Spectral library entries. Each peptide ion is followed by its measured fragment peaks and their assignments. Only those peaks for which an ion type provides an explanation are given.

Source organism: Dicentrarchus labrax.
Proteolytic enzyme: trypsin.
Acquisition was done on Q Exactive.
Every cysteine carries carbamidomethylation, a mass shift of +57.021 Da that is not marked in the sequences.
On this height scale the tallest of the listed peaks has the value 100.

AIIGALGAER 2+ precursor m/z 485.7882
(86.097 : 100) "immonium L/I"
(157.134 : 37) "a2"
(673.362 : 27) "y7"
(84.045 : 24) "immonium E-H2O"
(185.129 : 20) "b2"
(175.119 : 20) "y1"
(102.055 : 19) "immonium E"
(432.220 : 14) "y4"
(786.445 : 10) "y8"
(242.150 : 8) "internal IGA"
(545.303 : 8) "y5"
(158.093 : 6) "y1-NH3"
(616.342 : 5) "y6"
(313.187 : 3) "internal ALGA"
(287.135 : 2) "y2-NH3"
(375.199 : 2) "y3"
(112.087 : 2) "immonium R-NH3"
(304.162 : 2) "y2"
Assignment confidence: 99%

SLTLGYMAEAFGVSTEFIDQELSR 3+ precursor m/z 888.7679
(632.337 : 100) "y5"
(860.447 : 99) "y7"
(1007.514 : 96) "y8"
(747.362 : 88) "y6"
(1324.634 : 78) "y11"
(262.151 : 56) "y2"
(201.123 : 52) "b2"
(302.171 : 37) "b3"
(284.160 : 32) "b3-H2O"
(1136.559 : 31) "y9"
(1237.603 : 28) "y10"
(454.264 : 27) "b5-H2O"
(1480.727 : 25) "y13"
(504.278 : 24) "y4"
(375.236 : 23) "y3"
(617.332 : 19) "b6-H2O"
(1019.490 : 16) "b10-H2O"
(397.244 : 15) "b4-H2O"
(231.097 : 14) "internal TE"
(966.454 : 14) "b9"
(189.087 : 13) "internal ST"
(244.092 : 13) "internal DQ"
(245.124 : 13) "y2-NH3"
(215.139 : 13) "internal LT"
(187.143 : 11) "internal LT-CO"
Assignment confidence: 99%

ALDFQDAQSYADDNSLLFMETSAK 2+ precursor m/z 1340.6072
(813.379 : 100) "y7"
(1791.812 : 94) "y16"
(1541.708 : 81) "y14"
(666.312 : 81) "y6"
(406.230 : 71) "y4"
(391.162 : 66) "internal DFQ"
(926.462 : 63) "y8"
(300.155 : 60) "b3"
(276.134 : 50) "internal FQ"
(185.129 : 50) "b2"
(535.269 : 43) "y5"
(1704.771 : 42) "y15"
(1240.627 : 39) "y11"
(1039.551 : 37) "y9"
(263.103 : 32) "internal DF"
(762.346 : 31) "y14-H2O++"
(1126.590 : 28) "y10"
(672.301 : 28) "b6-H2O"
(1902.856 : 25) "y17-NH3"
(315.130 : 23) "internal QDA"
(305.182 : 23) "y3"
Assignment confidence: 99%

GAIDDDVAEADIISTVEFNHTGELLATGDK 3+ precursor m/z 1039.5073
(420.209 : 100) "y4"
(1818.884 : 96) "y17"
(491.246 : 77) "y5"
(966.478 : 68) "y18++"
(1216.594 : 64) "y23++ iso1"
(1532.740 : 63) "y14 iso1"
(1531.738 : 61) "y14"
(1403.696 : 60) "y13 iso1"
(1298.621 : 52) "b13"
(346.088 : 49) "internal DDD"
(387.149 : 47) "internal AEAD"
(319.161 : 47) "y3"
(1255.628 : 46) "y12"
(459.172 : 42) "internal IDDD"
(1402.699 : 41) "y13"
(569.220 : 39) "b6-H2O"
(1216.095 : 37) "y23++"
(1141.585 : 37) "y11"
(242.150 : 37) "b3"
(1080.547 : 36) "y20++"
(357.176 : 35) "b4"
(1931.961 : 35) "y18"
(445.157 : 31) "internal DDDV"
(272.124 : 29) "internal AEA"
(717.412 : 29) "y7"
(477.237 : 28) "internal TVEF"
(1613.789 : 27) "y15-NH3"
(344.145 : 26) "internal IDD"
(686.296 : 25) "b7"
(288.156 : 25) "internal STV"
(300.155 : 23) "internal AID"
Assignment confidence: 90%

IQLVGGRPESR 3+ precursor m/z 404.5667
(86.097 : 100) "immonium L/I"
(485.775 : 39) "y9++"
(262.151 : 24) "y2"
(549.804 : 16) "y10++"
(541.291 : 16) "y10-NH3++"
(242.150 : 14) "b2"
(741.362 : 13) "y7-NH3"
(429.233 : 13) "y8++"
(129.102 : 11) "internal VG-CO"
(185.165 : 9) "internal LV-CO"
(175.119 : 9) "y1"
(379.698 : 8) "y7++"
(225.123 : 7) "b2-NH3"
(488.246 : 7) "y4"
(84.045 : 4) "immonium E-H2O"
(112.087 : 4) "immonium R-NH3"
(214.155 : 3) "a2"
(213.160 : 3) "internal LV"
(840.431 : 3) "y8-NH3"
(87.056 : 3) "internal GG-CO"
(540.800 : 2) "y10-H2O++"
(355.234 : 2) "b3"
(115.051 : 2) "internal GG"
(101.071 : 1) "immonium Q"
(224.139 : 1) "b2-H2O"
(158.092 : 1) "y1-NH3"
(157.097 : 1) "internal VG"
(245.124 : 1) "y2-NH3"
(157.108 : 1) "y1-H2O"
Assignment confidence: 99%

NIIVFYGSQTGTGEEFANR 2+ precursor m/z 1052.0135
(228.134 : 100) "b2"
(1353.602 : 82) "y13"
(200.139 : 81) "a2"
(341.218 : 76) "b3"
(1663.733 : 51) "y15"
(1516.669 : 41) "y14"
(980.442 : 32) "y9"
(440.287 : 31) "b4"
(1081.492 : 28) "y10"
(1762.802 : 25) "y16"
(1296.583 : 21) "y12"
(822.372 : 16) "y7"
(1209.559 : 14) "y11"
(507.267 : 12) "y4"
(636.309 : 11) "y5"
(289.162 : 11) "y2"
(1335.595 : 10) "y13-H2O"
(213.160 : 10) "internal IV"
(360.199 : 10) "y3"
(923.421 : 9) "y8"
(587.354 : 8) "b5"
(175.119 : 8) "y1"
(283.144 : 7) "internal FY-CO"
(360.227 : 6) "internal IVF"
(1336.580 : 6) "y13-NH3"
(1646.714 : 6) "y15-NH3"
(185.165 : 6) "internal IV-CO"
(1875.882 : 5) "y17"
(313.223 : 5) "a3"
(311.139 : 5) "internal FY"
(423.259 : 5) "b4-NH3"
(1499.648 : 4) "y14-NH3"
(1498.645 : 4) "y14-H2O"
(1645.722 : 4) "y15-H2O"
(247.144 : 4) "internal VF"
(412.292 : 4) "a4"
(570.328 : 4) "b5-NH3"
(323.207 : 4) "b3-H2O"
(1191.538 : 4) "y11-H2O"
(1192.522 : 4) "y11-NH3"
(227.175 : 3) "internal II"
Assignment confidence: 99%